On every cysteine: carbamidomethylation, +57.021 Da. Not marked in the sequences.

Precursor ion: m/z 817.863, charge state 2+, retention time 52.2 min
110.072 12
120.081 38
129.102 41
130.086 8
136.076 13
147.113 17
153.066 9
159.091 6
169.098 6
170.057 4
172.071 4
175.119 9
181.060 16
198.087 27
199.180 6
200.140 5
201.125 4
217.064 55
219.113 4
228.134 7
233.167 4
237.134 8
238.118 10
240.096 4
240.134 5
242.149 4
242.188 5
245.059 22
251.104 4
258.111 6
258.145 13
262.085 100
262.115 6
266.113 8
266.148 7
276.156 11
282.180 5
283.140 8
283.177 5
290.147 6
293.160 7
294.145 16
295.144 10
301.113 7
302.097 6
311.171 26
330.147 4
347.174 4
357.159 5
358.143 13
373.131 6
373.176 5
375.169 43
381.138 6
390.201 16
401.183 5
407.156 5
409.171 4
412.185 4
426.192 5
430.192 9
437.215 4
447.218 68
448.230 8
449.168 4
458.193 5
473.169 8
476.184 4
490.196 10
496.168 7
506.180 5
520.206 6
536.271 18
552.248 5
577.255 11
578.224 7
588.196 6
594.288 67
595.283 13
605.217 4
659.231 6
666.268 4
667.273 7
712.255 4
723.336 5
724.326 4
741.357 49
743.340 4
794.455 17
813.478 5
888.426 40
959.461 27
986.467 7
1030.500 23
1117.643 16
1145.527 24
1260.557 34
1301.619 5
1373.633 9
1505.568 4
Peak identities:
- 147.113: y1 +K
- 276.156: y2 +E
- 390.201: y3 +N
- 447.218: y4 +G
- 594.288: y5 +F
- 741.357: y6 +F
- 888.426: y7 +F
- 959.461: y8 +A
- 1030.500: y9 +A
- 1145.527: y10 +D
- 1260.557: y11 +D
- 1373.633: y12 +L
- 262.085: b2 +M[Oxidation]N
- 375.169: b3 +L
- 490.196: b4 +D
- 605.217: b5 +D
- 129.102: y1-H2O
- 130.086: y1-NH3
- 258.145: y2-H2O
- 373.176: y3-NH3
- 430.192: y4-NH3
- 577.255: y5-NH3
- 724.326: y6-NH3
- 198.087: b2-CH4SO
- 245.059: b2-NH3
- 311.171: b3-CH4SO
- 357.159: b3-H2O
- 358.143: b3-NH3
- 473.169: b4-NH3
- 588.196: b5-NH3
- 659.231: b6-NH3
- 347.174: a3
- 172.071: internal GN
- 200.140: internal NL-CO
- 219.113: internal AF
- 228.134: internal NL
- 295.144: internal FF
- 301.113: internal GNE
- 302.097: internal DDA
- 437.215: internal AAFF
- 120.081: imm(F)
Candidate: M[Oxidation]NLDDAAFFFGNEK
Probability correct: 99%
Elemental formula: C73H103N17O24S
Matched intensity: 65%
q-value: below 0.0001
Observed mass: 1633.711 Da
Stretches of unproven order: M1-N2

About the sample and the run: The proteins underwent trypsin digestion. The instrument in this experiment was Q Exactive; ions were fragmented by HCD.